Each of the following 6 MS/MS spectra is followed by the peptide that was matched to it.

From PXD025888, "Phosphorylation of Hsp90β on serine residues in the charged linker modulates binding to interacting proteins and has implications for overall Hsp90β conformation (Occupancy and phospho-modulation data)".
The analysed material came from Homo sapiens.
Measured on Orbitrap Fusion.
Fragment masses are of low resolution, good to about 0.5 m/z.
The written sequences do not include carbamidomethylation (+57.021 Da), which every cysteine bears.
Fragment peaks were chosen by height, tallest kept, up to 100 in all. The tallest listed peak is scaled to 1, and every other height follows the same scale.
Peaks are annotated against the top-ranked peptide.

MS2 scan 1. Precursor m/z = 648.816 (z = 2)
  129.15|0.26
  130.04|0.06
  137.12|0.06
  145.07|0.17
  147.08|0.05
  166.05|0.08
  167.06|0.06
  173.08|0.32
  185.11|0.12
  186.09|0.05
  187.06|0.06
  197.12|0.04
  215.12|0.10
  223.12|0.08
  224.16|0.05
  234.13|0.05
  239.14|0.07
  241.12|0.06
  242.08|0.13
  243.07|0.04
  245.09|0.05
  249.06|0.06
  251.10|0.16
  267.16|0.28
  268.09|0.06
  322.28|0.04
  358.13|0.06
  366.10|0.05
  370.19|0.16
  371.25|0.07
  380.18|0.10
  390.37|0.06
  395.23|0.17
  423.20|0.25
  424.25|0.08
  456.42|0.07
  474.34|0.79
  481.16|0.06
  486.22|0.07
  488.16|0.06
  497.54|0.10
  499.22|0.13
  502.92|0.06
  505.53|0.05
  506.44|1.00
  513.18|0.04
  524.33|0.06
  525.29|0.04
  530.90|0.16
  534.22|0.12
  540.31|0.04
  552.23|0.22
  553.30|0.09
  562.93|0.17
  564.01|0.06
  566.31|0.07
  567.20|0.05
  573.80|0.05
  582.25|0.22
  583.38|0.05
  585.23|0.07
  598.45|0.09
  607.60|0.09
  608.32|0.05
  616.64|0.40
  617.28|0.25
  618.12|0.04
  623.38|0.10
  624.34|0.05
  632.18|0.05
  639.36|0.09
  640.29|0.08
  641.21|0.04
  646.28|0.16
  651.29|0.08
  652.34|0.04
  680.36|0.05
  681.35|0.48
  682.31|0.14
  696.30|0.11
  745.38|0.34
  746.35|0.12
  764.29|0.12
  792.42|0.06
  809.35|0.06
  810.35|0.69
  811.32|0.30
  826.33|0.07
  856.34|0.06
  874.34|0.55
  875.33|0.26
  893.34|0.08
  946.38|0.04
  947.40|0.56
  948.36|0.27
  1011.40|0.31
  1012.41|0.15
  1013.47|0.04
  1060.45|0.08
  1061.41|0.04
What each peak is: [(185.11, "y1"), (242.08, "y2"), (370.19, "y3"), (499.22, "y4"), (646.28, "y5"), (745.38, "y6"), (874.34, "y7"), (1011.40, "y8"), (506.44, "y8^2"), (562.93, "y9^2"), (598.45, "y10^2"), (173.08, "b2"), (423.20, "b4"), (552.23, "b5"), (651.29, "b6"), (481.16, "y4-18"), (856.34, "y7-18"), (534.22, "b5-18"), (145.07, "a2"), (395.23, "a4"), (424.25, "b4 13C"), (553.30, "b5 13C"), (652.34, "b6 13C"), (746.35, "y6 13C"), (875.33, "y7 13C"), (1012.41, "y8 13C")]
Match: TAIHEVM(ox)EQGR(+10)
ID confidence: 0.99
Also possible: -
Chemical formula: C46[13C]6H87N13[15N]4O19S | Monoisotopic mass: 1295.6168 Da | Intensity explained: 38% | Neutral mass: 1295.617 Da

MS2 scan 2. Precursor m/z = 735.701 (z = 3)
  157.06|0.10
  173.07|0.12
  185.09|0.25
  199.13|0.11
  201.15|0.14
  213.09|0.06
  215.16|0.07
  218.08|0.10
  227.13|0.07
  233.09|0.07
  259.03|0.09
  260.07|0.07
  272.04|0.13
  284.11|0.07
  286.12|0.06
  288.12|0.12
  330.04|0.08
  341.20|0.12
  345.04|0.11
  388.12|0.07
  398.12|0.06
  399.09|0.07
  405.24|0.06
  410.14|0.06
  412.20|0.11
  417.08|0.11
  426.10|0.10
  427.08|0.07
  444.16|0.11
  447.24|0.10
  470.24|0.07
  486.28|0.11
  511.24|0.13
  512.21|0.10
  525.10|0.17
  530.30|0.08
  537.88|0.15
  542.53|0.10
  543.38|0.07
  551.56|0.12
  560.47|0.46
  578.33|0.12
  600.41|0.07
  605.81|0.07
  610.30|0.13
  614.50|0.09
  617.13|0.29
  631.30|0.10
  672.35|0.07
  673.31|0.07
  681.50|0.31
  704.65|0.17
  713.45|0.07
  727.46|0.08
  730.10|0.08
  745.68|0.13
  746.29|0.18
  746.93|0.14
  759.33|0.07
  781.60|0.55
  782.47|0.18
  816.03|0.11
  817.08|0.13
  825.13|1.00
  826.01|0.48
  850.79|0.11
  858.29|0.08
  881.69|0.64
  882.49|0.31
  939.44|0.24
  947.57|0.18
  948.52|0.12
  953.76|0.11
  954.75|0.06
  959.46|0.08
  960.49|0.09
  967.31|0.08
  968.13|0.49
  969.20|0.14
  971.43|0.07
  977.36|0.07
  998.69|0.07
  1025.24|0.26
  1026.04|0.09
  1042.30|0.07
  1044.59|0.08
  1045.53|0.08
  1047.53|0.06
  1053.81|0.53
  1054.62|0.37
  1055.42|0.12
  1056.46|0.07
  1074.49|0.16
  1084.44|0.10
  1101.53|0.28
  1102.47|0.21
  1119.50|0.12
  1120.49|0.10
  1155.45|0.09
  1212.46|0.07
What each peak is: [(185.09, "y1"), (1119.50, "y9"), (560.47, "y9^2"), (617.13, "y10^2"), (681.50, "y11^2"), (746.29, "y12^2"), (781.60, "y13^2"), (825.13, "y14^2"), (881.69, "y15^2"), (939.44, "y16^2"), (1025.24, "y18^2"), (1053.81, "y19^2"), (157.06, "b2"), (272.04, "b3"), (444.16, "b5"), (1101.53, "y9-18"), (672.35, "y11-18^2"), (1044.59, "y19-18^2"), (426.10, "b5-18"), (447.24, "y7^2 or y3-17"), (1102.47, "y9-18 13C"), (1120.49, "y9 13C")]
Match: VGDGDLSAEEIPENEVSLR(+10)R(+10)
ID confidence: 0.99
Also possible: -
Chemical formula: C78[13C]12H149N19[15N]8O36 | Monoisotopic mass: 2204.0824 Da | Intensity explained: 41% | Neutral mass: 2204.081 Da

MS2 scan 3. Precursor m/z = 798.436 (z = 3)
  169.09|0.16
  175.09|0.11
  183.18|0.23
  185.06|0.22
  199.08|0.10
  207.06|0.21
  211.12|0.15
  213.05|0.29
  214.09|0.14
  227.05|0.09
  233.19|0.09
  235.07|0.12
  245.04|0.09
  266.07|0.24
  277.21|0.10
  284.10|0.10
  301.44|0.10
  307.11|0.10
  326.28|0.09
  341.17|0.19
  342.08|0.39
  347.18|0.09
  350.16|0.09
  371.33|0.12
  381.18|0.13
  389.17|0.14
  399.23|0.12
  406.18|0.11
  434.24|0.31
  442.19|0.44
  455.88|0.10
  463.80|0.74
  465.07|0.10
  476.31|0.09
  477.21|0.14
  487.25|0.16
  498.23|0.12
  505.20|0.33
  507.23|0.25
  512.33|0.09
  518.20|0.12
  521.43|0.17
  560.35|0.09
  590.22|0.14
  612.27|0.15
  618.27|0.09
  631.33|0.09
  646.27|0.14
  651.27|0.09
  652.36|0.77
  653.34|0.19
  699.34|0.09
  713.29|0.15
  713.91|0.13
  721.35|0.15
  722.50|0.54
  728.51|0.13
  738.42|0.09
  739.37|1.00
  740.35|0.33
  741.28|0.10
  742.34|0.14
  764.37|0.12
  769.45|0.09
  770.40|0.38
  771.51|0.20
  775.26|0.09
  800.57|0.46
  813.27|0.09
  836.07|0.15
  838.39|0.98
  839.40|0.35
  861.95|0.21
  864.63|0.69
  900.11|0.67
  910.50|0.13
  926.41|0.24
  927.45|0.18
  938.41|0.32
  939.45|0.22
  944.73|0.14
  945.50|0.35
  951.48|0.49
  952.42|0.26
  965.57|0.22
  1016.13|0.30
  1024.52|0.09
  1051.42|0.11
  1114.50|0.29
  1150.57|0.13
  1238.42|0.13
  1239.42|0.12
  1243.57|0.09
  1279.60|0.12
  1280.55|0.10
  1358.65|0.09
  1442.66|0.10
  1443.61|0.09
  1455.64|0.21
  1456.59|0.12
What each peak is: [(284.10, "y2"), (341.17, "y3"), (442.19, "y4"), (652.36, "y6"), (739.37, "y7"), (838.39, "y8"), (951.48, "y9"), (476.31, "y9^2"), (1114.50, "y10"), (1243.57, "y11"), (1358.65, "y12"), (1455.64, "y13"), (728.51, "y13^2"), (764.37, "y14^2"), (505.20, "b5"), (699.34, "b7"), (350.16, "b7^2"), (770.40, "b8"), (434.24, "b9^2"), (938.41, "b10"), (518.20, "b11^2"), (1150.57, "b12"), (1279.60, "b13"), (1442.66, "b14"), (266.07, "y2-18"), (721.35, "y7-18"), (487.25, "b5-18"), (477.21, "a5"), (910.50, "a10"), (653.34, "y6 13C"), (740.35, "y7 13C"), (771.51, "b8 13C"), (839.40, "y8 13C"), (939.45, "b10 13C"), (952.42, "y9 13C"), (1280.55, "b13 13C"), (1443.61, "b14 13C"), (1456.59, "y13 13C")]
Match: ASK(+8)PLPPAPAPDEYLVSPITGEK(+8)
ID confidence: 0.99
Also possible: -
Chemical formula: C97[13C]12H173N21[15N]4O34 | Monoisotopic mass: 2392.2861 Da | Intensity explained: 46% | Neutral mass: 2392.286 Da

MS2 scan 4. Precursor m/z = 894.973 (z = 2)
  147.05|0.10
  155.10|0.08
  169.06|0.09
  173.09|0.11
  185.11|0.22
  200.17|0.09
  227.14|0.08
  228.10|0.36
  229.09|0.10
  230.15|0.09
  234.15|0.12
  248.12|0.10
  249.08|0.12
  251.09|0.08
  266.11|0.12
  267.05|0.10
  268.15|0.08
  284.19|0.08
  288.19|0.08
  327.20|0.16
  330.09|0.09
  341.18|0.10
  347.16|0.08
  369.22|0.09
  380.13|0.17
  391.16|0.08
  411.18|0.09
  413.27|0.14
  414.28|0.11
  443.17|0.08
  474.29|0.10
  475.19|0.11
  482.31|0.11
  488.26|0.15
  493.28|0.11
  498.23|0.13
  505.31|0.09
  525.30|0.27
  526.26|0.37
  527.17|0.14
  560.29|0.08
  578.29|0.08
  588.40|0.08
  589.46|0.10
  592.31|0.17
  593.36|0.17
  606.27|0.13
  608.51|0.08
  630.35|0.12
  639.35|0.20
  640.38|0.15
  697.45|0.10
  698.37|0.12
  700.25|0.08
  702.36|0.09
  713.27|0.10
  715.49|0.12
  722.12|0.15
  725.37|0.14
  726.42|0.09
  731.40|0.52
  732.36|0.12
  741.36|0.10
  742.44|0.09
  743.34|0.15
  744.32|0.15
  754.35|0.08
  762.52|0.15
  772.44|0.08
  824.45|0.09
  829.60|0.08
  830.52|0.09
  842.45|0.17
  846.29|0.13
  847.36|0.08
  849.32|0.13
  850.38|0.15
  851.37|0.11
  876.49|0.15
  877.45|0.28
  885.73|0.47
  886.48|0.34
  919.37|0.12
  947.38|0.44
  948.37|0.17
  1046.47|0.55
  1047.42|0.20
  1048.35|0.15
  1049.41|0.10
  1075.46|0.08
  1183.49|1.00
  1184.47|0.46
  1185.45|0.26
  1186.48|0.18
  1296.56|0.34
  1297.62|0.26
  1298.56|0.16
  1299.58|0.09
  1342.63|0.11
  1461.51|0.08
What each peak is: [(185.11, "y1"), (630.35, "y6"), (731.40, "y7"), (846.29, "y8"), (947.38, "y9"), (1046.47, "y10"), (1183.49, "y11"), (592.31, "y11^2"), (1296.56, "y12"), (762.52, "y14^2"), (830.52, "y15^2"), (266.11, "b2"), (380.13, "b3"), (493.28, "b4"), (606.27, "b5"), (743.34, "b6"), (842.45, "b7"), (713.27, "y7-18"), (248.12, "b2-18"), (249.08, "b2-17"), (475.19, "b4-18"), (588.40, "b5-18"), (725.37, "b6-18"), (824.45, "b7-18"), (578.29, "a5"), (474.29, "y4 or y9^2"), (885.73, "p-18^2"), (732.36, "y7 13C"), (847.36, "y8 13C"), (948.37, "y9 13C"), (1047.42, "y10 13C"), (1184.47, "y11 13C")]
Match: EK(+8)NLLHVTDTGVGMTR(+10)
ID confidence: 0.99
Also possible: -
Chemical formula: C62[13C]12H127N17[15N]6O25S | Monoisotopic mass: 1787.9319 Da | Intensity explained: 45% | Neutral mass: 1787.931 Da

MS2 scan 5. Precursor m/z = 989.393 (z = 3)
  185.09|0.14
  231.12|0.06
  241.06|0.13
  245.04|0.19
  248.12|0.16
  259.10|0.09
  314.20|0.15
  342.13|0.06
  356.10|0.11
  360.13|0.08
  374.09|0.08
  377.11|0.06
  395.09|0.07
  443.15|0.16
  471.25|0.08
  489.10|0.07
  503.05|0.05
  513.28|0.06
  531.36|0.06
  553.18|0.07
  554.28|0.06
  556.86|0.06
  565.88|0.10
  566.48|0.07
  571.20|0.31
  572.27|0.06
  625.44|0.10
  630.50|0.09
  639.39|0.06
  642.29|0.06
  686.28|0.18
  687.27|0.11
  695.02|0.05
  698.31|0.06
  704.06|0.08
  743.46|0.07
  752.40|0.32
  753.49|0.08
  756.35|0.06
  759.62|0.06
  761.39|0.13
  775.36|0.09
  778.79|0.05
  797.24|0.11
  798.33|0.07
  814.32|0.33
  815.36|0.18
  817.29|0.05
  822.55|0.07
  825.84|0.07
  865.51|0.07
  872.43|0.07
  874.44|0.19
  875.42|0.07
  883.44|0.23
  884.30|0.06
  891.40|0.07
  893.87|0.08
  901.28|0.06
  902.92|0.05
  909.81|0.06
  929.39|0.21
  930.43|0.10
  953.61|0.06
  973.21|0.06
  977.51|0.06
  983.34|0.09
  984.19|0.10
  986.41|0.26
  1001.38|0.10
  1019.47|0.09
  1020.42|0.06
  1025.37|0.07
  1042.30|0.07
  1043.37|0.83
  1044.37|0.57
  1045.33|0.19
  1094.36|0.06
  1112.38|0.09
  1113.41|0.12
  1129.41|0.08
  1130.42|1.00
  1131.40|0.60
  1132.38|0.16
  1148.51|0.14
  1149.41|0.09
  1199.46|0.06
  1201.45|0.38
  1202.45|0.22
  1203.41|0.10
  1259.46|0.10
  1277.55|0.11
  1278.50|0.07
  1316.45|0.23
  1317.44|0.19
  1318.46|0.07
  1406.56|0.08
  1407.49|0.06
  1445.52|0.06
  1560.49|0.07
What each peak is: [(185.09, "y1"), (314.20, "y2"), (443.15, "y3"), (571.20, "y4"), (686.28, "y5"), (814.32, "y6"), (929.39, "y7"), (986.41, "y8"), (1043.37, "y9"), (1130.42, "y10"), (1201.45, "y11"), (1316.45, "y12"), (1445.52, "y13"), (1560.49, "y14"), (395.09, "b3"), (531.36, "b4"), (775.36, "b6"), (1148.51, "b9"), (639.39, "b10^2"), (1406.56, "b11"), (761.39, "b12^2"), (825.84, "b13^2"), (883.44, "b14^2"), (553.18, "y4-18"), (797.24, "y6-17"), (1025.37, "y9-18"), (1112.38, "y10-18"), (1113.41, "y10-17"), (248.12, "b2-18"), (377.11, "b3-18"), (513.28, "b4-18"), (642.29, "b5-18"), (872.43, "b7-18"), (1001.38, "b8-18"), (1259.46, "b10-18"), (752.40, "b12-18^2"), (874.44, "b14-18^2"), (565.88, "y10^2 or b9-18^2"), (1019.47, "b8 or b18^2"), (1277.55, "b10 or y22-18^2"), (983.34, "p-18^3"), (572.27, "y4 13C"), (798.33, "y6-17 13C"), (815.36, "y6 13C"), (930.43, "y7 13C"), (1044.37, "y9 13C"), (1131.40, "y10 13C"), (1149.41, "b9 13C"), (1202.45, "y11 13C"), (1317.44, "y12 13C"), (1407.49, "b11 13C")]
Match: EK(+8)EK(+8)EDDEEEEDEDASGGDQDQEER(+10)
ID confidence: 0.99
Also possible: -
Chemical formula: C94[13C]18H170N24[15N]8O61 | Monoisotopic mass: 2965.1551 Da | Intensity explained: 71% | Neutral mass: 2965.157 Da

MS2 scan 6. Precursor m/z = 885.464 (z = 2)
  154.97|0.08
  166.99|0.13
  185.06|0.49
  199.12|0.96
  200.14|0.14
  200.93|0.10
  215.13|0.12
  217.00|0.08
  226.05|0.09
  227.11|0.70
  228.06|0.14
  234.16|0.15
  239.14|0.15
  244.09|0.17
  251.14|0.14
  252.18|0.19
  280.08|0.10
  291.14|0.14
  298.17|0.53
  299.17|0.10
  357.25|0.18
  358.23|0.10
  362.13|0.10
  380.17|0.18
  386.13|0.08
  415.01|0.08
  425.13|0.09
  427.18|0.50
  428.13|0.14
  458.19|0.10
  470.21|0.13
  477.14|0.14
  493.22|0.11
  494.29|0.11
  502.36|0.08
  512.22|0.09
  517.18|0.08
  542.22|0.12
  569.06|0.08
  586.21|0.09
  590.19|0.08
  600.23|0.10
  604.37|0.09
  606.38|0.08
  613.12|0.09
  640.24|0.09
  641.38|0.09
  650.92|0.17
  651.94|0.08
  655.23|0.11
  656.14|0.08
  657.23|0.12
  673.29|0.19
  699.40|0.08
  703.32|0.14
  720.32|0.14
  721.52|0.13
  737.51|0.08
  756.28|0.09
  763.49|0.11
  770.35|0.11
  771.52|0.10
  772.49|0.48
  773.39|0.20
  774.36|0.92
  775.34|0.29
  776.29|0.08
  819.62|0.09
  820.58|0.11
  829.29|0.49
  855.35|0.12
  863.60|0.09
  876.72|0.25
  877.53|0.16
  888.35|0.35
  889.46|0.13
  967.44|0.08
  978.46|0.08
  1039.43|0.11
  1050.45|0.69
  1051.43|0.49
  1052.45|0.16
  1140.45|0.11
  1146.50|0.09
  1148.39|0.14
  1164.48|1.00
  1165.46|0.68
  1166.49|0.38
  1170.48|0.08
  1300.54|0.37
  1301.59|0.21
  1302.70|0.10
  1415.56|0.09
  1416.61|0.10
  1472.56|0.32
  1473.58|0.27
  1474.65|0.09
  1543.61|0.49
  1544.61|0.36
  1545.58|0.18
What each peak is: [(185.06, "y1"), (427.18, "y3"), (542.22, "y4"), (673.29, "y5"), (774.36, "y6"), (1050.45, "y8"), (1164.48, "y9"), (1300.54, "y10"), (650.92, "y10^2"), (1415.56, "y11"), (1472.56, "y12"), (1543.61, "y13"), (772.49, "y13^2"), (829.29, "y14^2"), (227.11, "b2"), (470.21, "b5"), (606.38, "b6"), (720.32, "b7"), (166.99, "y1-18"), (655.23, "y5-18"), (756.28, "y6-18"), (1146.50, "y9-18"), (703.32, "b7-17"), (978.46, "b9-18"), (199.12, "a2"), (280.08, "b3-18 or y2-18"), (298.17, "y2 or b3"), (428.13, "y3 13C"), (775.34, "y6 13C"), (1051.43, "y8 13C"), (1165.46, "y9 13C"), (1301.59, "y10 13C"), (1473.58, "y12 13C"), (1544.61, "y13 13C")]
Match: ILAGDK(+8)NYITMDELR(+10)
ID confidence: 0.99
Also possible: -
Chemical formula: C64[13C]12H126N14[15N]6O25S | Monoisotopic mass: 1768.9148 Da | Intensity explained: 60% | Neutral mass: 1768.913 Da